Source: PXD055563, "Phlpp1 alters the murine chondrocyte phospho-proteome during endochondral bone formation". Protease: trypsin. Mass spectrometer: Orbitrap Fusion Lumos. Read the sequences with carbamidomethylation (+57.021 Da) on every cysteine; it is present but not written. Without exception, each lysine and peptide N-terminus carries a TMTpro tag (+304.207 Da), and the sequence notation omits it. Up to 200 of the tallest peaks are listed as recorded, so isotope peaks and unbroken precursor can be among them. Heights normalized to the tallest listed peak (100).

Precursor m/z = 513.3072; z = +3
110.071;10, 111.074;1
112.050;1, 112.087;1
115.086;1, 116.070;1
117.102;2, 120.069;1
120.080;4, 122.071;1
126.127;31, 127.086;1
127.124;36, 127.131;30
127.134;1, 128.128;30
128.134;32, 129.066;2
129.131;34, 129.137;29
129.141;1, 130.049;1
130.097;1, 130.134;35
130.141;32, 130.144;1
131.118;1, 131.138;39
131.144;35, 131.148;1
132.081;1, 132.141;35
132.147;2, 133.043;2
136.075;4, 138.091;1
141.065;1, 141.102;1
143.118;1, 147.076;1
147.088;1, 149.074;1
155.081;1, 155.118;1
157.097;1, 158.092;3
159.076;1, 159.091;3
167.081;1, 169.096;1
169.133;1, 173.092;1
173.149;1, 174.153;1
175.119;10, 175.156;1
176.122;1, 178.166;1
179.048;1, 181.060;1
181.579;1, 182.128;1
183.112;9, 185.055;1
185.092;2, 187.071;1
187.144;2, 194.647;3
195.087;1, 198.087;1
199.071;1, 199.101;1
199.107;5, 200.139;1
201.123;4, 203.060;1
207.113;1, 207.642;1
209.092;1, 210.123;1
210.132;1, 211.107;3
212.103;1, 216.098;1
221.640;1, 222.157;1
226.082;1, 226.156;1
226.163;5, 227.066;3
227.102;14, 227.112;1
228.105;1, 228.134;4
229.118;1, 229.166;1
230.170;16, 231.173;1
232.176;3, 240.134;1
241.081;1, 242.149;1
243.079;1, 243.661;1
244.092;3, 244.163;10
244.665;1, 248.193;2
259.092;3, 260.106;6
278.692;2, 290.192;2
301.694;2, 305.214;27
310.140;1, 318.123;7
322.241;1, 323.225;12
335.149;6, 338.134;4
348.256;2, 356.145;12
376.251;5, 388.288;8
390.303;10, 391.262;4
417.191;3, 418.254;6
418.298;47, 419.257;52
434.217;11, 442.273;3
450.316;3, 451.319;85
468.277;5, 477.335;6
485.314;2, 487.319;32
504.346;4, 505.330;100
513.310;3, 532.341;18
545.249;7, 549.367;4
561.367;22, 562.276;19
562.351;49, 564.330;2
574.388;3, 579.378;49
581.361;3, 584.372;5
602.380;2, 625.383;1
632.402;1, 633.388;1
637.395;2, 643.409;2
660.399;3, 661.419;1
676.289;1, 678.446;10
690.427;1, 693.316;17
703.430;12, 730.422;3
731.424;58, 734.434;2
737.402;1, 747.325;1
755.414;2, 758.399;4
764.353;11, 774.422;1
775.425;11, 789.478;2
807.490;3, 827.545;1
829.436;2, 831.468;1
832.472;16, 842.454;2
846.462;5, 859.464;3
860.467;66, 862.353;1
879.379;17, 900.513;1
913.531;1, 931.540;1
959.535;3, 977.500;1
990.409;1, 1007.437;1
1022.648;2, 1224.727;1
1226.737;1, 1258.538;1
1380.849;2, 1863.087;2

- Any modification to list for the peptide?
  No reportable modification.

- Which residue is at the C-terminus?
  Lysine, written K.

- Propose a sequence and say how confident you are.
  LSPEEVQK (prob. 0.99)

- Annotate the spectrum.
  451.319 [y1], 226.163 [y1(2+)], 579.378 [y2], 290.192 [y2(2+)], 678.446 [y3], 807.490 [y4], 418.298 [b1], 505.330 [b2], 602.380 [b3], 731.424 [b4], 860.467 [b5], 959.535 [b6], 561.367 [y2-H2O], 562.351 [y2-NH3], 661.419 [y3-NH3], 789.478 [y4-H2O], 487.319 [b2-H2O], 584.372 [b3-H2O], 842.454 [b5-H2O], 390.303 [a1], 477.335 [a2], 574.388 [a3], 703.430 [a4], 832.472 [a5], 931.540 [a6], 513.310 [p(3+)], 157.097 [internal-SP-CO], 167.081 [internal-SP-H2O], 185.092 [internal-SP], 199.107 [internal-PE-CO], 200.139 [internal-VQ-CO], 201.123 [internal-EV-CO], 209.092 [internal-PE-H2O], 211.107 [internal-EV-H2O], 227.102 [internal-PE], 228.134 [internal-VQ], 229.118 [internal-EV], 241.081 [internal-EE-H2O], 259.092 [internal-EE], 338.134 [internal-PEE-H2O], 356.145 [internal-PEE], 305.214 [tag ion], 126.127 [tag reporter], 127.124 [tag reporter], 127.131 [tag reporter], 127.134 [tag reporter], 128.128 [tag reporter], 128.134 [tag reporter], 129.131 [tag reporter], 129.137 [tag reporter], 129.141 [tag reporter], 130.134 [tag reporter], 130.141 [tag reporter], 130.144 [tag reporter], 131.138 [tag reporter], 131.144 [tag reporter], 131.148 [tag reporter], 132.141 [tag reporter], 132.147 [tag reporter], 228.105 [internal-PE iso1]

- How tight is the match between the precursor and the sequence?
  The error is -0.7 ppm relative to the theoretical m/z of 513.3076.

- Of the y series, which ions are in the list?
  y1, y2, y3 and y4.

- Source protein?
  Mitochondrial import inner membrane translocase subunit TIM16 (Pam16, Q9CQV1), residues 68 to 75 (not unique: other genes encoding it, 1).

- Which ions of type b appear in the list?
  b1, b2, b3, b4, b5 and b6.